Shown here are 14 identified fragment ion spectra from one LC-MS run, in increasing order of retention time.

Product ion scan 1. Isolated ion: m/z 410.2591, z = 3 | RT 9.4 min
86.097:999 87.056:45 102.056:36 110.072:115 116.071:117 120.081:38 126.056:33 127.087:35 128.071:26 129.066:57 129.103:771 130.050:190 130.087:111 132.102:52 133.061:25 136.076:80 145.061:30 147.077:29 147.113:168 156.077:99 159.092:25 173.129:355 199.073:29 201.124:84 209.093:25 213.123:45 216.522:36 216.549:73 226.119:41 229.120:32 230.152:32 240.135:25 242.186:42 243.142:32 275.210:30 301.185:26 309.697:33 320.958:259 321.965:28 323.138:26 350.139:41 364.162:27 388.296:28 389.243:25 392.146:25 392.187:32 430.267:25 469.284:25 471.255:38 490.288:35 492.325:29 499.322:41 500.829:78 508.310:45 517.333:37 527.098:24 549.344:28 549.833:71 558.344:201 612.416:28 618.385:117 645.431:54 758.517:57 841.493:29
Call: IDNKIKELKK
How sure: 99%
Competing matches: none found
Molecular formula: C55H101N15O16 | Error: +0.3 ppm
Matched peaks: y1 at 147.113 | y2 at 275.210 | y3 at 388.296 | y4 at 517.333 | y5 at 645.431 | y6 at 758.517 | y8^2 at 500.829 | y9^2 at 558.344 | b2 at 229.120 | b4 at 471.255 | b7 at 841.493 | y1-H2O at 129.103 | y1-NH3 at 130.087 | y4-H2O at 499.322 | y8-NH3^2 at 492.325 | y9-H2O^2 at 549.344 | y9-NH3^2 at 549.833 | a2 at 201.124 | imm. L/I at 86.097 | imm. N at 87.056 | imm. E at 102.056

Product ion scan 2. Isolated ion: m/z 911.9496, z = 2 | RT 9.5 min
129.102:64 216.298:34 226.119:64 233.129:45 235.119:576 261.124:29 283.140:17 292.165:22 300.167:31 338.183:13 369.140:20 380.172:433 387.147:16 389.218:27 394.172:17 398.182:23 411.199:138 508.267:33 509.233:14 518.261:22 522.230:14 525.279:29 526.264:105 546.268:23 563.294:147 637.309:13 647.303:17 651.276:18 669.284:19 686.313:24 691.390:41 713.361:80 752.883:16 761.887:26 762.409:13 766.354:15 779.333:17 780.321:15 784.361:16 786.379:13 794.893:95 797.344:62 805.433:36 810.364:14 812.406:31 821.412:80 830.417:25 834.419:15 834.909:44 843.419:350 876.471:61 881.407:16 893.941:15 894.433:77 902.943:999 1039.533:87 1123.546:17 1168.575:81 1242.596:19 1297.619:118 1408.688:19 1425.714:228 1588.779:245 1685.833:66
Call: HPYKEEYANKPQRY
How sure: 99%
Competing matches: none found
Molecular formula: C83H119N23O24 | Error: +2.6 ppm
Matched peaks: y2 at 338.183 | y4 at 563.294 | y5 at 691.390 | y6 at 805.433 | y7 at 876.471 | y8 at 1039.533 | y9 at 1168.575 | y10 at 1297.619 | y11 at 1425.714 | y11^2 at 713.361 | y12 at 1588.779 | y12^2 at 794.893 | y13 at 1685.833 | y13^2 at 843.419 | b2 at 235.119 | b3 at 398.182 | b6 at 784.361 | b13^2 at 821.412 | y4-NH3 at 546.268 | y11-NH3 at 1408.688 | y12-NH3^2 at 786.379 | y13-H2O^2 at 834.419 | y13-NH3^2 at 834.909 | b3-H2O at 380.172 | b4-H2O at 508.267 | b5-H2O at 637.309 | b6-H2O at 766.354 | b10-H2O at 1242.596 | b13-H2O^2 at 812.406 | precursor-H2O^2 at 902.943 | internal PQ at 226.119 | internal PY-CO at 233.129 | internal PY at 261.124 | internal YK at 292.165 | internal PYK at 389.218 | internal PYKE at 518.261 | internal PYKEE at 647.303 | internal PYKEEY at 810.364

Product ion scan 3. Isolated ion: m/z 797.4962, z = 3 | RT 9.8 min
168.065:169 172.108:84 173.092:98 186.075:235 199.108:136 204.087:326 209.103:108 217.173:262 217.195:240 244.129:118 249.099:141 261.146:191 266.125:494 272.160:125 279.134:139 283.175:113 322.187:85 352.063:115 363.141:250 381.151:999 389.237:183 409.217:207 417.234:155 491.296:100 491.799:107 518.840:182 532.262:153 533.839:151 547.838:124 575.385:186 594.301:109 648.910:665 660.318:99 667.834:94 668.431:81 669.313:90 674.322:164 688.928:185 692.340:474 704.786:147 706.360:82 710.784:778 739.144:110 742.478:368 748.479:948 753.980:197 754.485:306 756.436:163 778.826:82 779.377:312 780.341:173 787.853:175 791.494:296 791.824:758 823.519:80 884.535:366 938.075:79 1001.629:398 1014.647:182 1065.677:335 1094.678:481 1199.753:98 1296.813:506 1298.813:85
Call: SAILRSQKPLPGKKARAAKKLE
How sure: 90%
Competing matches: none found
Molecular formula: C106H192N34O28 | Error: +0.9 ppm
Matched peaks: y2 at 261.146 | y3 at 389.237 | y9 at 1014.647 | y11 at 1199.753 | y12 at 1296.813 | y12^2 at 648.910 | y14^2 at 753.980 | b3 at 272.160 | b7 at 756.436 | b8 at 884.535 | b9^2 at 491.296 | b10 at 1094.678 | b10^2 at 547.838 | b13^2 at 688.928 | b19^2 at 1001.629 | b20^2 at 1065.677 | precursor-H2O^3 at 791.494 | precursor-NH3^3 at 791.824 | internal PGK at 283.175 | b9^2 isotope at 491.799 | y14^2 isotope at 754.485

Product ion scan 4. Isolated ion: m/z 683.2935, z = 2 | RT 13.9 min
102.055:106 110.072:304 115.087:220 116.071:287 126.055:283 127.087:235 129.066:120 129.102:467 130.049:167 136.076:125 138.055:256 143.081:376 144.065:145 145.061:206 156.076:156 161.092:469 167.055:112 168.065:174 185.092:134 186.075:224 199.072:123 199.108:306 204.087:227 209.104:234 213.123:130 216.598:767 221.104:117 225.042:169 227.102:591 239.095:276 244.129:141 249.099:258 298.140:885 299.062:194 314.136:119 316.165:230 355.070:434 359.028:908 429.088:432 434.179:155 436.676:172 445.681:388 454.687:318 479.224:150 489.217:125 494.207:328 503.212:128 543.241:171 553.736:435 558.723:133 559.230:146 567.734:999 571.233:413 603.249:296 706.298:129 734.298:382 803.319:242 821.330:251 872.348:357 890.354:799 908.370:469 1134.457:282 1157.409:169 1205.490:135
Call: (-17.03)-QHGQHYSSPEAAA
How sure: 99%
Competing matches: none found
Molecular formula: C58H80N18O21 | Error: -1.5 ppm
Matched peaks: y2 at 161.092 | b2 at 249.099 | b4 at 434.179 | b5 at 571.233 | b6 at 734.298 | b7 at 821.330 | b8 at 908.370 | b8^2 at 454.687 | b9^2 at 503.212 | b10 at 1134.457 | b10^2 at 567.734 | b11 at 1205.490 | b11^2 at 603.249 | y2-H2O at 143.081 | b7-H2O at 803.319 | b8-H2O at 890.354 | b8-H2O^2 at 445.681 | b9-H2O^2 at 494.207 | b10-H2O^2 at 558.723 | b10-NH3^2 at 559.230 | a2 at 221.104 | a5 at 543.241 | internal PEA at 298.140 | internal SPE at 314.136 | imm. E at 102.055 | imm. H at 110.072 | imm. Y at 136.076

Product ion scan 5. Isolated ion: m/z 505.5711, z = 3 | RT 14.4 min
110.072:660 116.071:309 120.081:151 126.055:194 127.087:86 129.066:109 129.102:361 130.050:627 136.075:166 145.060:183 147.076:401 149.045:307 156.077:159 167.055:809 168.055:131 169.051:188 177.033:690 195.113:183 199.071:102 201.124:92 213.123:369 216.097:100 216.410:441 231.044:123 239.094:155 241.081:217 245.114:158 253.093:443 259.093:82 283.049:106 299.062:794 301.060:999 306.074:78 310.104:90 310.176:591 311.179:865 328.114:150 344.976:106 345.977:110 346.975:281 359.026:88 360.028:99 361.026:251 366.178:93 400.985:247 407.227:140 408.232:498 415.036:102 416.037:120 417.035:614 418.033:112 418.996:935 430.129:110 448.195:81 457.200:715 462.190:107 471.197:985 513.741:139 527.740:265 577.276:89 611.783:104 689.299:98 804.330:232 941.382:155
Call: DHIDHDAHIVSQQ
How sure: 99%
Competing matches: none found
Molecular formula: C63H95N21O23 | Error: +0.3 ppm
Matched peaks: y1 at 147.076 | b2 at 253.093 | b3 at 366.178 | b7 at 804.330 | b8 at 941.382 | b8^2 at 471.197 | b9^2 at 527.740 | b10^2 at 577.276 | y1-H2O at 129.066 | y1-NH3 at 130.050 | b8-H2O^2 at 462.190 | b11-H2O^2 at 611.783 | imm. H at 110.072

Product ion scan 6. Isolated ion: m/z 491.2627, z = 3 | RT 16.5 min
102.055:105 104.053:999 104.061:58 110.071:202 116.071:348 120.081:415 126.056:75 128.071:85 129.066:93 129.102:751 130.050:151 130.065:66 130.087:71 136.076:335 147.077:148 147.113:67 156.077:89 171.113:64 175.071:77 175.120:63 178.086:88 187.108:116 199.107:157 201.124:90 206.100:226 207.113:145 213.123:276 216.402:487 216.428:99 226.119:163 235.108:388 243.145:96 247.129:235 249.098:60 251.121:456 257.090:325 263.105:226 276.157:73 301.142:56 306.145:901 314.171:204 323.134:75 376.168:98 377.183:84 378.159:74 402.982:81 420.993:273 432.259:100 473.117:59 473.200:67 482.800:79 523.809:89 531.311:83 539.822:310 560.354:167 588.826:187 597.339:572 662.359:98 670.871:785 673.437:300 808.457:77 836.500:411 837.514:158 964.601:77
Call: MFDNKYLKRKE
How sure: 99%
Competing matches: none found
Molecular formula: C66H106N18O18S | Error: +0.6 ppm
Matched peaks: y2 at 276.157 | y3 at 432.259 | y4 at 560.354 | y5 at 673.437 | y6 at 836.500 | y7 at 964.601 | y7^2 at 482.800 | y8^2 at 539.822 | y9^2 at 597.339 | y10^2 at 670.871 | y1-H2O at 130.050 | y8-NH3^2 at 531.311 | y9-NH3^2 at 588.826 | y10-NH3^2 at 662.359 | a2 at 251.121 | internal FD-CO at 235.108 | internal NK at 243.145 | internal FD at 263.105 | imm. E at 102.055 | imm. M at 104.053 | imm. F at 120.081 | imm. Y at 136.076

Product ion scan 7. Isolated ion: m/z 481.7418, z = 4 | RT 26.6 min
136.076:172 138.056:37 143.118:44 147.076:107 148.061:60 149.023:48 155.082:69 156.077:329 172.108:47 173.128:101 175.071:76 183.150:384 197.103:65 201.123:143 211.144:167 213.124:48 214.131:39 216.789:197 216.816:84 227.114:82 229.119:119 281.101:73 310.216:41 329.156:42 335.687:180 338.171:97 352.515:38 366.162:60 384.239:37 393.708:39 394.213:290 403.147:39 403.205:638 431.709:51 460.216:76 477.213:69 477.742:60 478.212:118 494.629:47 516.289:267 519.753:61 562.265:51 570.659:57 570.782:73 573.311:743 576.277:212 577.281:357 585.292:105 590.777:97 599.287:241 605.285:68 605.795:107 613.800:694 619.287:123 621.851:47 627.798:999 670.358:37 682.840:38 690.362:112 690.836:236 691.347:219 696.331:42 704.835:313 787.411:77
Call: (-17.03)-QFGGRRHGGFGGGPGLGRGGG
How sure: 90%
Competing matches: none found
Molecular formula: C82H122N32O23 | Error: +1.1 ppm
Matched peaks: y5 at 403.205 | y6 at 516.289 | y7 at 573.311 | y8 at 670.358 | y8^2 at 335.687 | b12^2 at 599.287 | b13^2 at 627.798 | b15^2 at 704.835 | y4-NH3 at 329.156 | b8-NH3^2 at 431.709 | b9-NH3^2 at 460.216 | b11-NH3^2 at 562.265 | b12-NH3^2 at 590.777 | b13-NH3^2 at 619.287 | internal GP at 155.082 | internal GR at 214.131 | internal GLGR at 384.239

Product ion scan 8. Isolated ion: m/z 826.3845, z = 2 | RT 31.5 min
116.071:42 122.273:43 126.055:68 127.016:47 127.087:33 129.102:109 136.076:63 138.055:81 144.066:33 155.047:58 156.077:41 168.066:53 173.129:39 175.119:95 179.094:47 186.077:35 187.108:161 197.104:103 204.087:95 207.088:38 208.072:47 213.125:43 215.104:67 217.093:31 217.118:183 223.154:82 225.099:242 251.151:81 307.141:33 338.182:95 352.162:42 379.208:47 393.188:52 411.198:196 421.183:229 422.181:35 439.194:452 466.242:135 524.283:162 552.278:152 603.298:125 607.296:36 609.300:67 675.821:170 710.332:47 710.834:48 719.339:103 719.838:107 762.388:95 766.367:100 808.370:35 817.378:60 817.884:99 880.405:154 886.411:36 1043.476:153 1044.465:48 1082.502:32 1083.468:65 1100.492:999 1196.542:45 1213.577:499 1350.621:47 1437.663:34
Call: DVSHLGYNYHSGFR
How sure: 99%
Competing matches: none found
Molecular formula: C74H102N22O22 | Error: +0.3 ppm
Matched peaks: y1 at 175.119 | y3 at 379.208 | y4 at 466.242 | y5 at 603.298 | y6 at 766.367 | y7 at 880.405 | y8 at 1043.476 | y9 at 1100.492 | y10 at 1213.577 | y10^2 at 607.296 | y11 at 1350.621 | y11^2 at 675.821 | y12 at 1437.663 | y12^2 at 719.339 | b2 at 215.104 | b4 at 439.194 | b5 at 552.278 | b6 at 609.300 | b8 at 886.411 | y9-NH3 at 1083.468 | y10-NH3 at 1196.542 | y12-H2O^2 at 710.332 | y12-NH3^2 at 710.834 | b4-H2O at 421.183 | a2 at 187.108 | a4 at 411.198 | a5 at 524.283 | precursor-H2O^2 at 817.378 | precursor-NH3^2 at 817.884 | internal SH-CO at 197.104 | internal SH-H2O at 207.088 | internal HL-CO at 223.154 | internal SH at 225.099 | internal HL at 251.151 | internal SHL at 338.182 | imm. Y at 136.076 | y12^2 isotope at 719.838

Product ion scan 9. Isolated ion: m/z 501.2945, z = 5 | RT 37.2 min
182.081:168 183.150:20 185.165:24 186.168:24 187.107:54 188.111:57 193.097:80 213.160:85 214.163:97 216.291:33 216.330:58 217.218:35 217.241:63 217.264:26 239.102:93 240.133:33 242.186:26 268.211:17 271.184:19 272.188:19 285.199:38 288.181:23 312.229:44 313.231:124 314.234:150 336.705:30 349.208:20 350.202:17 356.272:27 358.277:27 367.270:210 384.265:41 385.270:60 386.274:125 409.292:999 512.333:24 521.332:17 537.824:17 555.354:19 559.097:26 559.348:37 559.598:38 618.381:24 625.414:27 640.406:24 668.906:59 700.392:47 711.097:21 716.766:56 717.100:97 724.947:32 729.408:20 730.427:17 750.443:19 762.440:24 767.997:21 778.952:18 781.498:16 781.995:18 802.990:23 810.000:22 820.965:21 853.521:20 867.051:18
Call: RKKNLPKVDVTGYGTVQGVIKTT
How sure: 90%
Competing matches: none found
Molecular formula: C111H192N32O33 | Error: +1.3 ppm
Matched peaks: y3 at 349.208 | y6 at 618.381 | b2 at 285.199 | b11^2 at 640.406 | b12^2 at 668.906 | b13^2 at 750.443 | b14^2 at 778.952 | y7-NH3 at 729.408 | b15-NH3^2 at 820.965

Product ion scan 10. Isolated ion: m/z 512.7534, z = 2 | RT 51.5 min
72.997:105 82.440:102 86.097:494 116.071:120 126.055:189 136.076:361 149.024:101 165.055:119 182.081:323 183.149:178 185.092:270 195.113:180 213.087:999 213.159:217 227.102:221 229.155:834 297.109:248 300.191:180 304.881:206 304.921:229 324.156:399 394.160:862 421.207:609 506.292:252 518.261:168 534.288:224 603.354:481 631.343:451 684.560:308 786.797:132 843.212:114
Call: PPPEPIPDY
How sure: 99%
Competing matches: none found
Molecular formula: C49H69N9O15 | Error: +0.9 ppm
Matched peaks: y1 at 182.081 | y2 at 297.109 | y3 at 394.160 | b2 at 195.113 | b4 at 421.207 | b5 at 518.261 | b6 at 631.343 | internal PPE at 324.156 | internal PPEPI at 534.288 | imm. L/I at 86.097 | imm. Y at 136.076

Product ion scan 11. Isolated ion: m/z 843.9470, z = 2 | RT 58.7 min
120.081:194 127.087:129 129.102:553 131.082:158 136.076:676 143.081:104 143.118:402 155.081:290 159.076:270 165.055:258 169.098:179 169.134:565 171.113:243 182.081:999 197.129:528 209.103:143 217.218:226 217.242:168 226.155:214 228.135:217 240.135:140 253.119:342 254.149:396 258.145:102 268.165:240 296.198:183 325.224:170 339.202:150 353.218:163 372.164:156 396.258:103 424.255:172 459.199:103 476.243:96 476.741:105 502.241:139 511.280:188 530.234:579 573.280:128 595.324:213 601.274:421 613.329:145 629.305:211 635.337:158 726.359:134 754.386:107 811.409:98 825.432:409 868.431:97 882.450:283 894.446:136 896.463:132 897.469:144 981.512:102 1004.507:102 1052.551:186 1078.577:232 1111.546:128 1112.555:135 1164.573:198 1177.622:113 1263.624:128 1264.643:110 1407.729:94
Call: AVGPVVSAYHAPVVSAY
How sure: 99%
Competing matches: none found
Molecular formula: C79H119N19O22 | Error: +1.0 ppm
Matched peaks: y1 at 182.081 | y2 at 253.119 | y6 at 635.337 | y11 at 1164.573 | y12 at 1263.624 | b2 at 171.113 | b3 at 228.135 | b5 at 424.255 | b10 at 981.512 | b11 at 1052.551 | y8-H2O at 825.432 | a2 at 143.118 | a5 at 396.258 | internal VSA-H2O at 240.135 | internal VGP at 254.149 | internal VSA at 258.145 | internal APV at 268.165 | internal PVV at 296.198 | internal VGPV at 353.218 | internal AYH at 372.164 | internal SAYH at 459.199 | imm. Y at 136.076

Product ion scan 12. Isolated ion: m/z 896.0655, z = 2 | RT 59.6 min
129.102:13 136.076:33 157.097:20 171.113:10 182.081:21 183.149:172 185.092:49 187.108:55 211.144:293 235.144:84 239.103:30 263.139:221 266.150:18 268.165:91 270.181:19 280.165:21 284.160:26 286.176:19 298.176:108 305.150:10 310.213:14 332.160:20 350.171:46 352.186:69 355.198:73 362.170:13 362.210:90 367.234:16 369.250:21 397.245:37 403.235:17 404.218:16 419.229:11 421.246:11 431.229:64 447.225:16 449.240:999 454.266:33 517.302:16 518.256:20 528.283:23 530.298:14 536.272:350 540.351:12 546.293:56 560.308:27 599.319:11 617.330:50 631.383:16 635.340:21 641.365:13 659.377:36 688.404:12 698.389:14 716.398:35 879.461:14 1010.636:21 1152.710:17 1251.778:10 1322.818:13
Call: VVAAKAVAAPVVAARSVLV
How sure: 90%
Competing matches: none found
Molecular formula: C82H147N23O21 | Error: +1.3 ppm
Matched peaks: y10 at 1010.636 | y12 at 1152.710 | y13 at 1251.778 | y14 at 1322.818 | b3 at 270.181 | b6 at 540.351

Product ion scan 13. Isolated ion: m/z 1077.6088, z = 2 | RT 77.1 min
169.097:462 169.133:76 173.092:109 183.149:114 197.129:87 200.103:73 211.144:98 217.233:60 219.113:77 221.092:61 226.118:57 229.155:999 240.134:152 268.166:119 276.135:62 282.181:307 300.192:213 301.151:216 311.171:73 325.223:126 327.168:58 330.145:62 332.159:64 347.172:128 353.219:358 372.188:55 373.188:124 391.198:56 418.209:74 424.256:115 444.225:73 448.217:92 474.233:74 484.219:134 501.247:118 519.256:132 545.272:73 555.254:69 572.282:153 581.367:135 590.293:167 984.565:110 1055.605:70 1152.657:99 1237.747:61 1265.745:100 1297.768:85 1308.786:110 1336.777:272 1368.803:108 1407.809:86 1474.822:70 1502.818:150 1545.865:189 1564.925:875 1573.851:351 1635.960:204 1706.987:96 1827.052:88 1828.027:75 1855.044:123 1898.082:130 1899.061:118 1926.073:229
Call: TAQFAAPVAYAARLAAPAIAPL
How sure: 99%
Competing matches: none found
Molecular formula: C101H160N26O26 | Error: +1.5 ppm
Matched peaks: y2 at 229.155 | y3 at 300.192 | y6 at 581.367 | y13 at 1297.768 | y14 at 1368.803 | y16 at 1564.925 | y17 at 1635.960 | y18 at 1706.987 | b2 at 173.092 | b3 at 301.151 | b4 at 448.217 | b5 at 519.256 | b6 at 590.293 | b15 at 1502.818 | b16 at 1573.851 | b20 at 1926.073 | y2-H2O at 211.144 | y3-H2O at 282.181 | b5-H2O at 501.247 | b6-H2O at 572.282 | a15 at 1474.822 | a16 at 1545.865 | internal AP at 169.097 | internal PV-CO at 169.133 | internal PV at 197.129 | internal AQ at 200.103 | internal FA at 219.113 | internal AAP at 240.134 | internal APV at 268.166 | internal QF at 276.135 | internal AAPA at 311.171 | internal AQF at 347.172 | internal LAAP at 353.219 | internal AQFA at 418.209

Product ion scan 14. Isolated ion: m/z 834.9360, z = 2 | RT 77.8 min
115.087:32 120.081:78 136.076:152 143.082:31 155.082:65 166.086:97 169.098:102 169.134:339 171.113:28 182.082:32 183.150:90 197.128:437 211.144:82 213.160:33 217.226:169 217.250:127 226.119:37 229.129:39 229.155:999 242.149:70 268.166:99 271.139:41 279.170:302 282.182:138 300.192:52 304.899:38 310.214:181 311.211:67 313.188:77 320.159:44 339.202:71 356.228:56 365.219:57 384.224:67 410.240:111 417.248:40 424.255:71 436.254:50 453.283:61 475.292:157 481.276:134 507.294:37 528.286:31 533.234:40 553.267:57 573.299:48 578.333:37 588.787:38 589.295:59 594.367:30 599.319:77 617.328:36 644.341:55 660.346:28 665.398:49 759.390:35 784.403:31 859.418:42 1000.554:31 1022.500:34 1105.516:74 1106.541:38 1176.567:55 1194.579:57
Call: AAGPLAYSAGYTAPVLF
How sure: 99%
Competing matches: none found
Molecular formula: C80H117N17O22 | Error: +0.9 ppm
Matched peaks: y1 at 166.086 | y2 at 279.170 | y4 at 475.292 | b2 at 143.082 | b5 at 410.240 | b6 at 481.276 | b7 at 644.341 | b11 at 1022.500 | b13 at 1194.579 | b9-H2O at 784.403 | b13-H2O at 1176.567 | a2 at 115.087 | a6 at 453.283 | internal AGP at 226.119 | internal GPL at 268.166 | internal PLA at 282.182 | internal PVL at 310.214 | internal AGPL at 339.202 | imm. F at 120.081 | imm. Y at 136.076

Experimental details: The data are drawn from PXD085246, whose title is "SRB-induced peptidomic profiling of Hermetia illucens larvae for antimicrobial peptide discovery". Species: Hermetia illucens. The sample: material: whole larvae; time: fifth-instar larvae, 24 h after challenge; treatment: untreated control; extract: 8 M urea lysate, ultrafiltration filtrate (peptides). No protease was added before measurement. Instrument used: Q Exactive HF-X. Fragmentation used: HCD.